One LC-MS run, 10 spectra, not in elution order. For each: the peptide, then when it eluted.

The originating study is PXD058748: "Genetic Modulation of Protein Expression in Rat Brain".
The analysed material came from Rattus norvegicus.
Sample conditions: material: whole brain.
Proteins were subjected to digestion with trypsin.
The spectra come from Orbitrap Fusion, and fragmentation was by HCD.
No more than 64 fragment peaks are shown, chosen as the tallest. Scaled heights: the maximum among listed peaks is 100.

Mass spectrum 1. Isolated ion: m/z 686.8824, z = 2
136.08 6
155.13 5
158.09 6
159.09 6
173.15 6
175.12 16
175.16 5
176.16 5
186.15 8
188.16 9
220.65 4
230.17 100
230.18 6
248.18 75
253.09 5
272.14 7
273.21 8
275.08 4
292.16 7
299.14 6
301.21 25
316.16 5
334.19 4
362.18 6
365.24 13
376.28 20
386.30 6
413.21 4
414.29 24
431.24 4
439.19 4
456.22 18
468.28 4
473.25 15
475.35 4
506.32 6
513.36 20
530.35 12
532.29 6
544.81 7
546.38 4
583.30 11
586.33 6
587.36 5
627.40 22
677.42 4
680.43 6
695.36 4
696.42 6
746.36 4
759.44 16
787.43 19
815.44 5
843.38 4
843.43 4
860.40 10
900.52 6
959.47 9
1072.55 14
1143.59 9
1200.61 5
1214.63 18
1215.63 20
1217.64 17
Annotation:
175.12	y1
473.25	y4
586.33	y5
746.36	y6
860.40	y7
959.47	y8
1072.55	y9
301.21	b1
414.29	b2
513.36	b3
627.40	b4
787.43	b5
900.52	b6
158.09	y1-NH3
272.14	y2-NH3
456.22	y4-NH3
843.38	y7-NH3
273.21	a1
386.30	a2
759.44	a5
299.14	int(PSN)
230.17	intact tag
Top candidate: [TMT6plex]-ALVNC[Carbamidomethyl]LPSNR (very high, 99%)
Recorded at 26.9 min

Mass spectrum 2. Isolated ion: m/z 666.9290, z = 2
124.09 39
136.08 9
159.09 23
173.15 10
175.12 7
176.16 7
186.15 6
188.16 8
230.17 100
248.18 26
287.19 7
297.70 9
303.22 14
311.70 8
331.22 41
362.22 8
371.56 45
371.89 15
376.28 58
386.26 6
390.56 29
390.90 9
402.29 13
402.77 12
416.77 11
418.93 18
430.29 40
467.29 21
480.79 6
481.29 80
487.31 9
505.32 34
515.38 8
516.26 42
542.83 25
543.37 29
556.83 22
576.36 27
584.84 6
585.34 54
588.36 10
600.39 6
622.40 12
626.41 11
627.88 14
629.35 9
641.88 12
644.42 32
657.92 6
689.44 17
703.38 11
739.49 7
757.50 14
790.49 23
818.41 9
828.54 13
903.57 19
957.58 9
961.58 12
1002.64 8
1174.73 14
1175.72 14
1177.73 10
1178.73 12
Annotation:
376.28	y1
505.32	y2
576.36	y3
689.44	y4
790.49	y5
903.57	y6
1002.64	y7
331.22	b1
430.29	b2
543.37	b3
644.42	b4
757.50	b5
828.54	b6
957.58	b7
487.31	y2-H2O
626.41	b4-H2O
739.49	b5-H2O
303.22	a1
402.29	a2
515.38	a3
657.92	precursor-H2O 2+
230.17	intact tag
Top candidate: [TMT6plex]-TVLTLAEK[TMT6plex] (very high, 99%)
Recorded at 35.8 min

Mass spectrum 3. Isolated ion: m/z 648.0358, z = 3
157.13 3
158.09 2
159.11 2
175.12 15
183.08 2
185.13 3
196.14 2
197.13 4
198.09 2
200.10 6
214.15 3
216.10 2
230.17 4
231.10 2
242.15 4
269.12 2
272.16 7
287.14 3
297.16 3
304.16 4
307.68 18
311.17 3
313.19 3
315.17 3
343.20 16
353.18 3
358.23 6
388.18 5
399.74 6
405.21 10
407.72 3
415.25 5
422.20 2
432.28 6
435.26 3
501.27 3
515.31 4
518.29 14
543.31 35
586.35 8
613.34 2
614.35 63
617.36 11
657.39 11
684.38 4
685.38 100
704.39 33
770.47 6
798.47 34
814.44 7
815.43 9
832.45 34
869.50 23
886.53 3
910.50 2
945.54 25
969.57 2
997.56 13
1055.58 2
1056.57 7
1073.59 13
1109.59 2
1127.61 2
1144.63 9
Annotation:
175.12	y1
304.16	y2
405.21	y3
518.29	y4
617.36	y5
704.39	y6
832.45	y7
945.54	y8
1073.59	y9
1144.63	y10
358.23	b1
415.25	b2
543.31	b3
614.35	b4
685.38	b5
798.47	b6
869.50	b7
997.56	b8
158.09	y1-NH3
287.14	y2-NH3
388.18	y3-NH3
501.27	y4-NH3
814.44	y7-H2O
815.43	y7-NH3
407.72	y7-H2O 2+
1055.58	y9-H2O
1056.57	y9-NH3
1127.61	y10-NH3
515.31	a3
586.35	a4
657.39	a5
770.47	a6
969.57	a8
157.13	int(AL-CO)
185.13	int(AL)
198.09	int(QS-H2O)
200.10	int(QA)
214.15	int(QL-CO)
216.10	int(QS)
231.10	int(TE)
242.15	int(QL)
297.16	int(QSV-H2O)
313.19	int(LAQ)
315.17	int(QSV)
230.17	intact tag
Top candidate: [TMT6plex]-QGQAALAQLQSVLTER (very high, 99%)
Recorded at 51.4 min

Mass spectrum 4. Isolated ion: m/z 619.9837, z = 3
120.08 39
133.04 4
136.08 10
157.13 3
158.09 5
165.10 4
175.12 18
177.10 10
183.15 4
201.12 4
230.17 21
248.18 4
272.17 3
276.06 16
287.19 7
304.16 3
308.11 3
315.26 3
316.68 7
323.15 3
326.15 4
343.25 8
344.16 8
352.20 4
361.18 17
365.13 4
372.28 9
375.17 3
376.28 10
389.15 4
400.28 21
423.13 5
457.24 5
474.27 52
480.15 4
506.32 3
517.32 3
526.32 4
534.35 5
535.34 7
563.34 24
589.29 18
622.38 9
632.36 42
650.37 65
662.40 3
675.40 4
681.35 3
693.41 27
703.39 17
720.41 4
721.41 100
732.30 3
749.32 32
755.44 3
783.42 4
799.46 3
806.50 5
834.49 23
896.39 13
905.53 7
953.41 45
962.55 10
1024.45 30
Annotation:
175.12	y1
304.16	y2
361.18	y3
474.27	y4
589.29	y5
749.32	y6
375.17	y6 2+
896.39	y7
953.41	y8
1024.45	y9
287.19	b1
400.28	b2
563.34	b3
650.37	b4
721.41	b5
834.49	b6
905.53	b7
962.55	b8
158.09	y1-NH3
344.16	y3-NH3
457.24	y4-NH3
732.30	y6-NH3
632.36	b4-H2O
703.39	b5-H2O
372.28	a2
535.34	a3
622.38	a4
693.41	a5
806.50	a6
276.06	int(C[Carbamidomethyl]D)
308.11	int(FC[Carbamidomethyl])
365.13	int(GFC[Carbamidomethyl])
389.15	int(C[Carbamidomethyl]DI)
423.13	int(FC[Carbamidomethyl]D)
480.15	int(GFC[Carbamidomethyl]D)
120.08	imm(F)
133.04	imm(C(cam))
136.08	imm(Y)
230.17	intact tag
Top candidate: [TMT6plex]-GLYSALAGFC[Carbamidomethyl]DIGER (very high, 99%)
Recorded at 54.5 min

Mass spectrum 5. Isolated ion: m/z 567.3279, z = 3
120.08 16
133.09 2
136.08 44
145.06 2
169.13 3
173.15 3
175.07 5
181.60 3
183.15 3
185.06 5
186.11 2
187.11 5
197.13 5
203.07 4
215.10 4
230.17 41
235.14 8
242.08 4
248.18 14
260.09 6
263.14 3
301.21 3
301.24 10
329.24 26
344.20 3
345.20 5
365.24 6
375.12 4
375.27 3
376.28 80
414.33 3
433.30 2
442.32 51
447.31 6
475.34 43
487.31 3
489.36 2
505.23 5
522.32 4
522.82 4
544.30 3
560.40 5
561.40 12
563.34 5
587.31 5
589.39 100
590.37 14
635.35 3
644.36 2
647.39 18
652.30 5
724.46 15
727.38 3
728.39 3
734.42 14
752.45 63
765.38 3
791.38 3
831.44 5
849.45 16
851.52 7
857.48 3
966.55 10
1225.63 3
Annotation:
376.28	y1
475.34	y2
590.37	y3
647.39	y4
734.42	y5
849.45	y6
329.24	b1
442.32	b2
589.39	b3
752.45	b4
851.52	b5
966.55	b6
1225.63	b9
831.44	y6-H2O
301.24	a1
414.33	a2
561.40	a3
724.46	a4
145.06	int(SG)
175.07	int(DS-CO)
185.06	int(DS-H2O)
187.11	int(VD-CO)
203.07	int(DS)
215.10	int(VD)
235.14	int(YV-CO)
242.08	int(DSG-H2O)
260.09	int(DSG)
263.14	int(YV)
375.12	int(DSGD)
120.08	imm(F)
136.08	imm(Y)
230.17	intact tag
Top candidate: [TMT6plex]-VLFYVDSGDVK[TMT6plex] (very high, 99%)
Recorded at 47.7 min

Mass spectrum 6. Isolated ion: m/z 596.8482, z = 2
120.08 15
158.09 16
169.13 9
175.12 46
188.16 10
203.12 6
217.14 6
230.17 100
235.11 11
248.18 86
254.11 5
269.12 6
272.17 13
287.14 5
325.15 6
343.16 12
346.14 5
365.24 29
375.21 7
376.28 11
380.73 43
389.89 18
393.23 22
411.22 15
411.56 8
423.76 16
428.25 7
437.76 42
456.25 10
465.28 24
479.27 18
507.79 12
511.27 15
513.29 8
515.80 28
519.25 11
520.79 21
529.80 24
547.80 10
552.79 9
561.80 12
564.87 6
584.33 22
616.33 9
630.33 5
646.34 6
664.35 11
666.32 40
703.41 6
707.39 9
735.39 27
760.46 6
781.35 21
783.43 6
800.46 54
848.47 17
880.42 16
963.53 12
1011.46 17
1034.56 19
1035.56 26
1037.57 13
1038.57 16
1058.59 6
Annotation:
175.12	y1
703.41	y7
800.46	y8
393.23	b1
664.35	b4
735.39	b5
848.47	b6
158.09	y1-NH3
783.43	y8-NH3
646.34	b4-H2O
365.24	a1
707.39	a5
343.16	int(PSSA)
456.25	int(PSSAL)
230.17	intact tag
Top candidate: [TMT6plex]-YPSSALLGR (very high, 99%)
Recorded at 30.7 min

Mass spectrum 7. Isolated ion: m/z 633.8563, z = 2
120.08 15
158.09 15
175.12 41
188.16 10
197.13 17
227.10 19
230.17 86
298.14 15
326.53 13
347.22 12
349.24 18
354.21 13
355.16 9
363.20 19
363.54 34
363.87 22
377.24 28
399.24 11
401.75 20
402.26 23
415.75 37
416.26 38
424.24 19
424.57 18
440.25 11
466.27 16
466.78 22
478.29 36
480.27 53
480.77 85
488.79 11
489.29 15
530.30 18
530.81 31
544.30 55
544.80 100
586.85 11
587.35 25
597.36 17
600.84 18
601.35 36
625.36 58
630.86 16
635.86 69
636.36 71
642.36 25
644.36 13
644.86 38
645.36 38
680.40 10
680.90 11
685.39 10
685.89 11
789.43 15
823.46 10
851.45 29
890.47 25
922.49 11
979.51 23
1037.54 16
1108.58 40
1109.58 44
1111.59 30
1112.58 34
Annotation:
175.12	y1
416.26	y4
642.36	y6
789.43	y7
890.47	y8
377.24	b1
478.29	b2
625.36	b3
851.45	b5
922.49	b6
979.51	b7
158.09	y1-NH3
399.24	y4-NH3
349.24	a1
597.36	a3
823.46	a5
298.14	int(PEA)
355.16	int(PEAG)
120.08	imm(F)
230.17	intact tag
Top candidate: [TMT6plex]-FTFPEAGLR (very high, 99%)
Recorded at 42.2 min

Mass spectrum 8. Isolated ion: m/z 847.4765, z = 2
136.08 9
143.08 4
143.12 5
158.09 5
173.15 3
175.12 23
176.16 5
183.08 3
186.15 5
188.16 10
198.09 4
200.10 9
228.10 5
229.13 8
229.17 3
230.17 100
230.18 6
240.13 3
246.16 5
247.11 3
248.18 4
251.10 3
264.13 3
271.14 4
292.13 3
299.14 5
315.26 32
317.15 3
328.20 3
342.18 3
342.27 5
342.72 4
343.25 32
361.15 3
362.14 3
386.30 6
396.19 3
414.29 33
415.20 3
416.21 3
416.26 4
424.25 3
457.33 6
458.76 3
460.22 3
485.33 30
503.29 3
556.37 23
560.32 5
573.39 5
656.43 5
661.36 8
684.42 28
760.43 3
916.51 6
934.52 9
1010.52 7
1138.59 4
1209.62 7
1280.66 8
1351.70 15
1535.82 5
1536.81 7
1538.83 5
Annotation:
175.12	y1
246.16	y2
416.26	y4
503.29	y5
560.32	y6
661.36	y7
760.43	y8
1010.52	y10
1138.59	y11
1209.62	y12
1280.66	y13
1351.70	y14
343.25	b1
414.29	b2
485.33	b3
556.37	b4
684.42	b5
934.52	b7
158.09	y1-NH3
229.13	y2-NH3
328.20	y3-NH3
916.51	b7-H2O
315.26	a1
386.30	a2
457.33	a3
656.43	a5
143.08	int(AA)
200.10	int(AQ)
251.10	int(YS)
264.13	int(QY-CO)
271.14	int(AAQ)
292.13	int(QY)
317.15	int(TGSA)
342.18	int(AAAQ)
136.08	imm(Y)
230.17	intact tag
Top candidate: [TMT6plex]-IAAAQYSVTGSAVAR (very high, 99%)
Recorded at 30.0 min

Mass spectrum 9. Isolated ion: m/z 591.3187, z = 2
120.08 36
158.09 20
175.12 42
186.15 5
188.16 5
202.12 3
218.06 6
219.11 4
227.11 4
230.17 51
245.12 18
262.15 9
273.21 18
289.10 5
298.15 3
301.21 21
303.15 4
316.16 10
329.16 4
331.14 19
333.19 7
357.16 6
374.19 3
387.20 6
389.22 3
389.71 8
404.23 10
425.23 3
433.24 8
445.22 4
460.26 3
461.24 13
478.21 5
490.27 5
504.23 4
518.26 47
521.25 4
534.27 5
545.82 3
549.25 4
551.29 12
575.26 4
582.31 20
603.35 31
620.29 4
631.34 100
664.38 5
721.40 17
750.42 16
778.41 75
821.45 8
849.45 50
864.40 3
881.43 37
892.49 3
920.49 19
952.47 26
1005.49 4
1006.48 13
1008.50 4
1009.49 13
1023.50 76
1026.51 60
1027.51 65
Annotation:
175.12	y1
262.15	y2
333.19	y3
404.23	y4
551.29	y5
664.38	y6
721.40	y7
881.43	y8
301.21	b1
461.24	b2
518.26	b3
631.34	b4
778.41	b5
849.45	b6
920.49	b7
158.09	y1-NH3
245.12	y2-NH3
316.16	y3-NH3
387.20	y4-NH3
534.27	y5-NH3
864.40	y8-NH3
273.21	a1
433.24	a2
490.27	a3
603.35	a4
750.42	a5
821.45	a6
892.49	a7
582.31	precursor-H2O 2+
218.06	int(C[Carbamidomethyl]G)
219.11	int(FA)
331.14	int(C[Carbamidomethyl]GL)
389.22	int(GLFA)
478.21	int(C[Carbamidomethyl]GLF)
120.08	imm(F)
230.17	intact tag
Top candidate: [TMT6plex]-AC[Carbamidomethyl]GLFAASR (very high, 99%)
Recorded at 26.7 min

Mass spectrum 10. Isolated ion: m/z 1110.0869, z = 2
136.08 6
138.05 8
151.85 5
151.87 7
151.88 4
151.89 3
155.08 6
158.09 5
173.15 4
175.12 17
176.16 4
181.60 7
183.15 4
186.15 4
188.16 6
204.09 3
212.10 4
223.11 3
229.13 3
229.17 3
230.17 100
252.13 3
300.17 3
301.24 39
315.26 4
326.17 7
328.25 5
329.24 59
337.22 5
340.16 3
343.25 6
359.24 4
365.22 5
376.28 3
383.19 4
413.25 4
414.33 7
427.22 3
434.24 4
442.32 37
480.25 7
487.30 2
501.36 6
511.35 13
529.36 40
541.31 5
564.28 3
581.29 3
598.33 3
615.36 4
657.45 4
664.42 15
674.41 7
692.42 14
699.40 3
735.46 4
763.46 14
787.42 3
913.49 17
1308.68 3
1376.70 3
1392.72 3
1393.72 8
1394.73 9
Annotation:
175.12	y1
359.24	y3
487.30	y4
615.36	y5
329.24	b1
442.32	b2
529.36	b3
692.42	b4
763.46	b5
158.09	y1-NH3
229.13	y2-NH3
598.33	y5-NH3
913.49	y8-CH4SO
1392.72	y13-CH4SO
511.35	b3-H2O
674.41	b4-H2O
301.24	a1
414.33	a2
501.36	a3
664.42	a4
735.46	a5
155.08	int(PG)
252.13	int(PGP)
326.17	int(PLD)
365.22	int(PGPL)
383.19	int(GPLD)
427.22	int(PLDT)
480.25	int(PGPLD)
581.29	int(PGPLDT)
136.08	imm(Y)
230.17	intact tag
Top candidate: [TMT6plex]-VLSYAPGPLDTNM[Oxidation]QQLAR (very high, 99%)
Recorded at 40.8 min